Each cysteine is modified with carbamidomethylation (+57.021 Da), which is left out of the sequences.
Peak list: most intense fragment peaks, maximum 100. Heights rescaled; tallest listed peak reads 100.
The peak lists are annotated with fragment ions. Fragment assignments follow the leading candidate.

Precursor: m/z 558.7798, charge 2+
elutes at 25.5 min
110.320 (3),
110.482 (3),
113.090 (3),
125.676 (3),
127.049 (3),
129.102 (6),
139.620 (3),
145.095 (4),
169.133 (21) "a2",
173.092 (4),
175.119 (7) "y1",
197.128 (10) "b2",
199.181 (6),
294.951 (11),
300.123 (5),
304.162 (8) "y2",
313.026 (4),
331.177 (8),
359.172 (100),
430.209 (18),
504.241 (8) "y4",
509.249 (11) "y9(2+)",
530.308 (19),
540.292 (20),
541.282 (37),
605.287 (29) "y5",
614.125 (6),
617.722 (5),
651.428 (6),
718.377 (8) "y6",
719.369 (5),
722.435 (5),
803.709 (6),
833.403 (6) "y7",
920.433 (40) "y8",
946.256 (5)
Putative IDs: {"VPSDLTAEER": 0.99}
Calculated monoisotopic mass: 1115.5459 Da
Error: -0.7 ppm
Bond coverage: 8 of 9
Observed mass: 1115.545 Da
Order not fixed by the main ion series: A7-E8

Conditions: Sample species: Homo sapiens. Fragmentation method: HCD.